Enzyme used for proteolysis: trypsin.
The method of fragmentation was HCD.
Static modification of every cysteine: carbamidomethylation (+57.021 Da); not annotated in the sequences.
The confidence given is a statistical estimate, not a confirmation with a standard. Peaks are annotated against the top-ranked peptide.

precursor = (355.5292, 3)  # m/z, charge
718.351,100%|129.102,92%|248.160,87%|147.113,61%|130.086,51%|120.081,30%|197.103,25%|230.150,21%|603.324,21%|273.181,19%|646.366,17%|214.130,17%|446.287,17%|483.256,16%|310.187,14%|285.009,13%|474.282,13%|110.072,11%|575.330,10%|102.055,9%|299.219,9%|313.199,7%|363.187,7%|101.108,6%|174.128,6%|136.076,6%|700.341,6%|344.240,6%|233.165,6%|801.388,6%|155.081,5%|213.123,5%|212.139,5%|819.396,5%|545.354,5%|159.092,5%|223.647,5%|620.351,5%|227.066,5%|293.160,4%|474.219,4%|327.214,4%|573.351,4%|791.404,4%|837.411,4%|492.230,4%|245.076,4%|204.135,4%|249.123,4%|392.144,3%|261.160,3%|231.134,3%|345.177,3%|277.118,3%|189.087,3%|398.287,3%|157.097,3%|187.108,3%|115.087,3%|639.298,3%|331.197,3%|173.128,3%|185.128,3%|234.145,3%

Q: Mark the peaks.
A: 147.113 y1, 248.160 y2, 363.187 y3, 492.230 y4, 639.298 y5, 483.256 y8²⁺, 157.097 b2, 313.199 b3, 573.351 b5, 130.086 y1-NH3, 230.150 y2-H2O, 231.134 y2-NH3, 345.177 y3-H2O, 474.219 y4-H2O, 129.102 a2, 545.354 a5, 214.130 internal-GR, 227.066 internal-ED-H2O, 233.165 internal-LF-CO, 245.076 internal-ED, 249.123 internal-FE-CO, 261.160 internal-LF, 277.118 internal-FE, 327.214 internal-GRL, 392.144 internal-FED, 474.282 internal-GRLF, 101.108 Imm-K, 102.055 Imm-E, 120.081 Imm-F

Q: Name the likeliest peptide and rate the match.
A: VGRLFEDTK 99%

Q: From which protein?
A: Testin (Tes, P47226), residues 68 to 76.

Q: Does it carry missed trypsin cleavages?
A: 1: after R3.

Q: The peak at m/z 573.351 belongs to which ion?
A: m/z 573.351 corresponds to b5, i.e. the first 5 residues (VGRLF), charge 1+.